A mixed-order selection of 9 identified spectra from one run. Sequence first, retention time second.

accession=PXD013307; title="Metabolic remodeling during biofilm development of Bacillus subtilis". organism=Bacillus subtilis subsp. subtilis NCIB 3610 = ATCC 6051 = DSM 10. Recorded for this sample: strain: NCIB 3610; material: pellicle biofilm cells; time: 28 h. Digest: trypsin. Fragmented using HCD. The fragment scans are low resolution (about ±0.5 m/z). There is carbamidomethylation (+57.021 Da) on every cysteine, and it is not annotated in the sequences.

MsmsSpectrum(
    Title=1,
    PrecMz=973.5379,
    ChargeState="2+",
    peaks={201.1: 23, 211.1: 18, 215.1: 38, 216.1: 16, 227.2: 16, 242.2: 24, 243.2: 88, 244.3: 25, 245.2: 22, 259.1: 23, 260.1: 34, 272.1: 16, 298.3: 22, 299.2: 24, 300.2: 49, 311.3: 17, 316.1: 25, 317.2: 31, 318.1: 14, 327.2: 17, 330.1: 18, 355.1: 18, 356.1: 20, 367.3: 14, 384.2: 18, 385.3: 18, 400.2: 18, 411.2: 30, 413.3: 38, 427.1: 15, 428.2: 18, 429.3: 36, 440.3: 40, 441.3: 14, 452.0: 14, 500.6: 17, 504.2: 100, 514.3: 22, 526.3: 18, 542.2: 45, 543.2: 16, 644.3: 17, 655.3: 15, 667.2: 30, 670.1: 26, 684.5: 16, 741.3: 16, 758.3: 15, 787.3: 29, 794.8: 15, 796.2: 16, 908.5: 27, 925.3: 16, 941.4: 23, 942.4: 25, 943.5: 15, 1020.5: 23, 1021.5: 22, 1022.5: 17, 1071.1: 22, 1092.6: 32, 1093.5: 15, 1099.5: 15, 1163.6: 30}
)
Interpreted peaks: 215.1 = a(2), 242.2 = y(2)-H2O, 243.2 = b(2), 260.1 = y(2), 356.1 = b(3), 385.3 = a(4), 413.3 = b(4), 504.2 = y(4), 514.3 = a(5), 542.2 = b(5), 543.2 = b(5) isotope, 655.3 = b(6), 667.2 = y(5), 908.5 = y(7), 925.3 = b(9), 1020.5 = b(10)-H2O, 1092.6 = y(9), 1093.5 = y(9) isotope, 1163.6 = y(10)
Putative IDs:
#1 IELGEIQAALLQYPM[Oxidation]IK: 99%
tR = 60.5 min

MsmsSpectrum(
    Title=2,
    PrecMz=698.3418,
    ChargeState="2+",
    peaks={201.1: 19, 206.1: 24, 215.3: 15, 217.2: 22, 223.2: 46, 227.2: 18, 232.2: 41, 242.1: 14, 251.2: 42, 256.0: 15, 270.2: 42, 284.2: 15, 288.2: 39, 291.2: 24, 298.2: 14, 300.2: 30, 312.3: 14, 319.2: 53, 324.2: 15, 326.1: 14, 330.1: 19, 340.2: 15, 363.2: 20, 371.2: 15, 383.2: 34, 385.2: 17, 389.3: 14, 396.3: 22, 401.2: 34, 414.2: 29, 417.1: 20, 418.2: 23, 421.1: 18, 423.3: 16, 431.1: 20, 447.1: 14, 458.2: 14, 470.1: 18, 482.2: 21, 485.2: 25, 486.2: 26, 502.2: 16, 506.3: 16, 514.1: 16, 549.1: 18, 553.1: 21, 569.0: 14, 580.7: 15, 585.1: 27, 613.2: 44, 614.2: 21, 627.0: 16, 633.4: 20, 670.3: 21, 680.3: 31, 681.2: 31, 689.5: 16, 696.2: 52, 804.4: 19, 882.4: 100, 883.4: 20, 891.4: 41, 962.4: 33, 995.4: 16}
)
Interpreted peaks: 232.2 = y(2), 300.2 = b(3), 330.1 = y(3)-NH3, 383.2 = b(4)-H2O, 401.2 = b(4), 418.2 = y(4), 549.1 = y(5) or y(9) 2+, 689.5 = prec-H2O 2+, 696.2 = y(6), 882.4 = y(7), 883.4 = y(7) isotope, 995.4 = y(8)
Putative IDs:
#1 IADTIWFMADGR: 99%
tR = 52.4 min

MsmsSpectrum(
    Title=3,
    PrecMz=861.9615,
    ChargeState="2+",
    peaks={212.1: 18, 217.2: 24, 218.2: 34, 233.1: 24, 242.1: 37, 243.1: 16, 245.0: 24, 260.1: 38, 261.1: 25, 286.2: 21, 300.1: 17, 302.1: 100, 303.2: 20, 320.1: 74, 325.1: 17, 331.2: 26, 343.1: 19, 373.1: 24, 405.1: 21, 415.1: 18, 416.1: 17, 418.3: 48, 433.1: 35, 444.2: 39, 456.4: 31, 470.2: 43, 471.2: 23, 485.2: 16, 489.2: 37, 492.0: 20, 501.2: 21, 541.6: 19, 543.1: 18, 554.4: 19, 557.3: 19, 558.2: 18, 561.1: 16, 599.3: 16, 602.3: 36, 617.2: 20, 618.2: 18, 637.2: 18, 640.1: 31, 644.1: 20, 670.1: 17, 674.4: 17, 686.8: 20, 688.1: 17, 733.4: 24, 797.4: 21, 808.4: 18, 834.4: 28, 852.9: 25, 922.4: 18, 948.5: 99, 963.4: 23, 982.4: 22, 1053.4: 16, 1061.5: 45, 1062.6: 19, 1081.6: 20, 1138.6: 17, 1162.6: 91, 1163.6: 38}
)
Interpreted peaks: 218.2 = y(2), 302.1 = b(3)-H2O, 320.1 = b(3), 331.2 = y(3), 405.1 = a(4), 415.1 = b(4)-H2O, 418.3 = y(4), 433.1 = b(4), 489.2 = y(5), 543.1 = b(5)-H2O, 561.1 = b(5), 602.3 = y(6), 733.4 = y(7), 834.4 = y(8), 852.9 = prec-H2O 2+, 948.5 = y(9), 1061.5 = y(10), 1062.6 = y(10) isotope, 1162.6 = y(11), 1163.6 = y(11) isotope
Putative IDs:
#1 TSMLQTINTMLASIAK: 99%
tR = 72.6 min

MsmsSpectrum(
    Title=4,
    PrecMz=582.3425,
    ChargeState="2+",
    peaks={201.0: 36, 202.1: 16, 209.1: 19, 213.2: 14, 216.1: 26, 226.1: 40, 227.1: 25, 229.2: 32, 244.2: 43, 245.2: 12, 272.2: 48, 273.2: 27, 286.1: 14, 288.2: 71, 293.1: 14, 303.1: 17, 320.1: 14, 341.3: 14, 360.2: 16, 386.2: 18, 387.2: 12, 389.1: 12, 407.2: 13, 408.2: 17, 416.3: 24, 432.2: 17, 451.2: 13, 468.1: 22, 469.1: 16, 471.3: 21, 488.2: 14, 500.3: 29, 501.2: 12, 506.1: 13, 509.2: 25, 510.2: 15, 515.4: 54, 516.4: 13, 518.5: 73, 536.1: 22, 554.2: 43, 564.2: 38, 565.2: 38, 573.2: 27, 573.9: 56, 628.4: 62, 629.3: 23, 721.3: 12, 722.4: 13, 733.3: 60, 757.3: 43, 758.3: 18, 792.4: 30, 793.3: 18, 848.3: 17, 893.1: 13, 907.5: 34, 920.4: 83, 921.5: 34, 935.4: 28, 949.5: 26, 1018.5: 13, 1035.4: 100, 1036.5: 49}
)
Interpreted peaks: 216.1 = a(2), 226.1 = b(2)-H2O, 244.2 = b(2), 286.1 = y(2)-NH3, 303.1 = y(2), 389.1 = b(3)-H2O, 407.2 = b(3), 416.3 = y(3), 515.4 = y(4), 516.4 = y(4) isotope, 518.5 = y(8) 2+, 536.1 = b(4), 573.2 = prec-H2O 2+, 628.4 = y(5), 629.3 = y(5) isotope, 757.3 = y(6), 758.3 = y(6) isotope, 920.4 = y(7), 921.5 = y(7) isotope, 1018.5 = y(8)-NH3, 1035.4 = y(8), 1036.5 = y(8) isotope
Putative IDs:
#1 KDYEIVLRK: 99%
tR = 24.5 min

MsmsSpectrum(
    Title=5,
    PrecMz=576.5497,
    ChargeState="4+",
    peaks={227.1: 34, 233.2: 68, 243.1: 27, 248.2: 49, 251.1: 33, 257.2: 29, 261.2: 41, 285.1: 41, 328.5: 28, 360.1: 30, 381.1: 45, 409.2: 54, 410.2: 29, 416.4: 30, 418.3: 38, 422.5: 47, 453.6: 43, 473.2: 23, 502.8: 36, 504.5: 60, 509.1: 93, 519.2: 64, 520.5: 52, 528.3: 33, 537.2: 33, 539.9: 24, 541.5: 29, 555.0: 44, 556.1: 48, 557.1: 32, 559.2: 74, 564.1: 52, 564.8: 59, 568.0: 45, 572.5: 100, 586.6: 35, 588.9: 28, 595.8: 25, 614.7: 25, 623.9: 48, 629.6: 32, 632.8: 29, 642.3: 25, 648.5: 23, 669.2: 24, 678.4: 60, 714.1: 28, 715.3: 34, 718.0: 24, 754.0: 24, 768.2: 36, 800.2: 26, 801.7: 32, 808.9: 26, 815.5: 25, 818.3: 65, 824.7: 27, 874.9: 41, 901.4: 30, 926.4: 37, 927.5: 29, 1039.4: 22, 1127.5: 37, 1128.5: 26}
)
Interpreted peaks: 248.2 = y(2), 409.2 = b(4), 418.3 = y(4), 422.5 = y(12) 3+, 502.8 = y(15) 3+, 519.2 = y(5), 556.1 = b(5), 564.1 = y(11) 2+, 588.9 = b(11) 2+, 595.8 = b(17) 3+, 632.8 = y(12) 2+, 648.5 = b(19) 3+, 669.2 = b(6), 718.0 = y(14) 2+, 800.2 = y(8), 808.9 = y(16)-H2O 2+, 815.5 = b(16)-H2O 2+, 818.3 = y(16) 2+, 824.7 = b(16) 2+, 874.9 = y(17) 2+, 901.4 = y(9), 926.4 = b(9), 1039.4 = b(10), 1127.5 = y(11), 1128.5 = y(11) isotope
Putative IDs:
#1 ASIHFIEAGIHPETSGHTGLTK: 99%
tR = 33.9 min

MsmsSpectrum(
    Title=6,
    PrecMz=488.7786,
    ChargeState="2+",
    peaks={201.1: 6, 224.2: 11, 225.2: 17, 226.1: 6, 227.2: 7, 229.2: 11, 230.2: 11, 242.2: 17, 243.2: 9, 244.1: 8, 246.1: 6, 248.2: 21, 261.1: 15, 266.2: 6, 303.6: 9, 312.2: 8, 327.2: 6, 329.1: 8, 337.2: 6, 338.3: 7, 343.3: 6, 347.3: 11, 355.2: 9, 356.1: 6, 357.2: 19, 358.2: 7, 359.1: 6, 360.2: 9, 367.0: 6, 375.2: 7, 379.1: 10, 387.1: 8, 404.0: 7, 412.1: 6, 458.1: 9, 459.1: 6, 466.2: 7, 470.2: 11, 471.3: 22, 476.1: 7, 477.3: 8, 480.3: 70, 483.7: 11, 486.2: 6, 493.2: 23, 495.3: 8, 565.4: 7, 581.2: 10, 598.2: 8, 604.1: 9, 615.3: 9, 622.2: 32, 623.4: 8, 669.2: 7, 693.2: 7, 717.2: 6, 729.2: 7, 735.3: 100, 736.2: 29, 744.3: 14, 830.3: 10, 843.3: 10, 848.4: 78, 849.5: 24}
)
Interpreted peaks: 224.2 = b(2)-H2O, 225.2 = b(2)-NH3, 242.2 = b(2), 248.2 = y(2), 327.2 = a(3), 337.2 = b(3)-H2O, 338.3 = b(3)-NH3, 355.2 = b(3), 379.1 = y(3), 466.2 = b(4)-H2O, 476.1 = y(4)-NH3, 493.2 = y(4), 581.2 = b(5)-NH3, 598.2 = b(5), 604.1 = y(5)-H2O, 622.2 = y(5), 623.4 = y(5) isotope, 717.2 = y(6)-H2O, 729.2 = b(6), 735.3 = y(6), 736.2 = y(6) isotope, 830.3 = b(7), 848.4 = y(7), 849.5 = y(7) isotope
Putative IDs:
#1 KLIENMTK: 99%
tR = 21.8 min

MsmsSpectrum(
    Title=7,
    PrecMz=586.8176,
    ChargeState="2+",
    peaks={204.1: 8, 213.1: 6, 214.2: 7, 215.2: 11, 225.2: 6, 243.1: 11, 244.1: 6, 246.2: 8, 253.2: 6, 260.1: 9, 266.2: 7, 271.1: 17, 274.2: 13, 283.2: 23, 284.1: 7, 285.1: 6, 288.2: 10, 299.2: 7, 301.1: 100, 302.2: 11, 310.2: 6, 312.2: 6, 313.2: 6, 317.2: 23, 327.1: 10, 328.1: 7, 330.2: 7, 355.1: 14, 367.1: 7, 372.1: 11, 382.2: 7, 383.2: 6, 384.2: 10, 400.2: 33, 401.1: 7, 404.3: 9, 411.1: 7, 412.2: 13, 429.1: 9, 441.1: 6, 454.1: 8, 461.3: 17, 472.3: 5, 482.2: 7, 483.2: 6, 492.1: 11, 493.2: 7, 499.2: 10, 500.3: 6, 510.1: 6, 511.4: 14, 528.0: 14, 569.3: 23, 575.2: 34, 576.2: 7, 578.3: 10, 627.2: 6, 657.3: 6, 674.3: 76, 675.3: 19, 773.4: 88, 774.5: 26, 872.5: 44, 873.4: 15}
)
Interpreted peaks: 246.2 = y(2), 283.2 = b(3)-H2O, 288.2 = y(6) 2+, 299.2 = y(3)-H2O, 301.1 = b(3), 317.2 = y(3), 372.1 = a(4), 382.2 = b(4)-H2O, 400.2 = b(4), 401.1 = b(4) isotope, 404.3 = y(4), 461.3 = y(5), 482.2 = b(5)-NH3, 499.2 = b(5), 575.2 = y(6), 576.2 = y(6) isotope, 657.3 = y(7)-NH3, 674.3 = y(7), 675.3 = y(7) isotope, 773.4 = y(8), 774.5 = y(8) isotope, 872.5 = y(9), 873.4 = y(9) isotope
Putative IDs:
#1 DGQVVVNGSAVK: 99%
tR = 23.6 min

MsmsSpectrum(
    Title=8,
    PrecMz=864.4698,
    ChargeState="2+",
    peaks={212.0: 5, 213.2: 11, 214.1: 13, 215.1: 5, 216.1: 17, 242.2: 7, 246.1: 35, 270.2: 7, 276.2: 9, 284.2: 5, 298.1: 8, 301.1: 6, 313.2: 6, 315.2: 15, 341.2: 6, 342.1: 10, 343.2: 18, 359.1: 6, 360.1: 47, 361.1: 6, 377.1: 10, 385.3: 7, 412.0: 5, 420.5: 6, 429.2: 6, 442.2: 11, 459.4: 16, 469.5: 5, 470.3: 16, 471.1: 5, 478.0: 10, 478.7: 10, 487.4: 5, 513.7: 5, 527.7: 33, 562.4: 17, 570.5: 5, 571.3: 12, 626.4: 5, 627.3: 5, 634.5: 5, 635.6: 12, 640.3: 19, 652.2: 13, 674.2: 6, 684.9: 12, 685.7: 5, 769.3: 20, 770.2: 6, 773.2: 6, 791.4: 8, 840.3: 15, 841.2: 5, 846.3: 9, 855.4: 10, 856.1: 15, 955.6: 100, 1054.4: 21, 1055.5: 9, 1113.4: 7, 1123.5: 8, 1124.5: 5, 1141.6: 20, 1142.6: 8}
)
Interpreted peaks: 242.2 = a(2), 246.1 = y(2), 270.2 = b(2), 313.2 = a(3), 341.2 = b(3), 342.1 = y(3)-H2O, 343.2 = y(3)-NH3, 360.1 = y(3), 361.1 = y(3) isotope, 442.2 = a(4) or y(4)-NH3, 459.4 = y(4), 470.3 = b(4), 527.7 = b(10) 2+, 571.3 = b(11) 2+, 640.3 = b(6), 674.2 = y(6), 684.9 = b(13) 2+, 769.3 = b(7), 770.2 = b(7) isotope, 773.2 = y(7), 840.3 = b(8), 841.2 = b(8) isotope, 855.4 = prec-H2O 2+, 955.6 = b(9), 1054.4 = b(10), 1055.5 = b(10) isotope, 1123.5 = b(11)-H2O, 1141.6 = b(11), 1142.6 = b(11) isotope
Putative IDs:
#1 RIAEGLEADVSQVNVK: 99%
tR = 34.4 min

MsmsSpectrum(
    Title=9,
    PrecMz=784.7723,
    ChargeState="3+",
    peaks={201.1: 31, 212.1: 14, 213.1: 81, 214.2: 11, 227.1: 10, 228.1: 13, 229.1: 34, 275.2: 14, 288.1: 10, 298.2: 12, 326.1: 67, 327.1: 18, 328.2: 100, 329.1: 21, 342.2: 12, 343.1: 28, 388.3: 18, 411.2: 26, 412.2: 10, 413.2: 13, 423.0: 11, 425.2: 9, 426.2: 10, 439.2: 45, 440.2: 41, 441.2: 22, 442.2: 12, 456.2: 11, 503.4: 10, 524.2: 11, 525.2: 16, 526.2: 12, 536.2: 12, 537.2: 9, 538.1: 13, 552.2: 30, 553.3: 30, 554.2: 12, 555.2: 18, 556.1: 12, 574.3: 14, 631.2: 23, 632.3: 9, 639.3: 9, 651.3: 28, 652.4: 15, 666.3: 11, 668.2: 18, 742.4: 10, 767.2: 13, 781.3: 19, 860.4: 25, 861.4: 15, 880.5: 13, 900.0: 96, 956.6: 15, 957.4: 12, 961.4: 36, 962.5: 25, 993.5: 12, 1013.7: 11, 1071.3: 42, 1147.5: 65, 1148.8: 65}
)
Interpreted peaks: 213.1 = b(2), 275.2 = y(2), 328.2 = b(3), 388.3 = y(3), 413.2 = a(4), 503.4 = y(4), 555.2 = b(5), 574.3 = y(5), 631.2 = y(6), 632.3 = y(6) isotope, 860.4 = y(8), 880.5 = b(8), 956.6 = y(17) 2+, 961.4 = y(9), 962.5 = y(9) isotope, 993.5 = b(9), 1147.5 = y(10)
Putative IDs:
#1 VIDLNPDLIIVWTTQGADIKK: 90%
tR = 63.4 min